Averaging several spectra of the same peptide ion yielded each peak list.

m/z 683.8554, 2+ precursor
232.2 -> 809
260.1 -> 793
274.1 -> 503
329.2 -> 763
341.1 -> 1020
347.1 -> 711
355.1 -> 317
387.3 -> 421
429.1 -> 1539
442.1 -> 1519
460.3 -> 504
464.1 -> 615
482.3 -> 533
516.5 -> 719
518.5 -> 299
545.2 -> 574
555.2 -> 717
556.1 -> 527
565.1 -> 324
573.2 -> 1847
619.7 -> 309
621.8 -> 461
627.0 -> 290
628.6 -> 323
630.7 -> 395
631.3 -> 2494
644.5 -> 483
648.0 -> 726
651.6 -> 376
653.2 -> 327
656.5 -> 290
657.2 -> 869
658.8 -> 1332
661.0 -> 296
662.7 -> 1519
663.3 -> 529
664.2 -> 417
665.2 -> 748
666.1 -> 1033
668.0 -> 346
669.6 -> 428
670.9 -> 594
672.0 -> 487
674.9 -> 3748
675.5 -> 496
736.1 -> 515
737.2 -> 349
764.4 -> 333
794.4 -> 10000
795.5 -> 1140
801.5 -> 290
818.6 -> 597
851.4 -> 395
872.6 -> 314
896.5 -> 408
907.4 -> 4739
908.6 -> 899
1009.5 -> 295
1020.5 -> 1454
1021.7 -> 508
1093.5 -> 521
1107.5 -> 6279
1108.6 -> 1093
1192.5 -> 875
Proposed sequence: C[+57.0215]VSLIYDELVR, 0.99
PTMs: carbamidomethylation on C1
Formula: C60H99N15O19S
Calculated monoisotopic mass: 1365.6962 Da
Explained intensity: 63%
Protein: Vacuolar protein sorting-associated protein 1 (vps1, Q9URZ5)
Position in protein: 441-451
Taxon: Schizosaccharomyces pombe
Peak annotations: 260.1 b2 | 274.1 y2 | 329.2 b3-H2O | 347.1 b3 | 387.3 y3 | 442.1 b4-H2O | 460.3 b4 | 555.2 b5-H2O | 573.2 b5 | 631.3 y5 | 674.9 parent-H2O^2 | 794.4 y6 | 795.5 y6 isotope | 851.4 b7 | 907.4 y7 | 908.6 y7 isotope | 1020.5 y8 | 1093.5 b9 | 1107.5 y9 | 1108.6 y9 isotope | 1192.5 b10

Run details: In terms of species, the sample is from Schizosaccharomyces pombe. The technique used to fragment the peptides was CID. Fragments were measured at unit resolution, so match them within 0.5 m/z.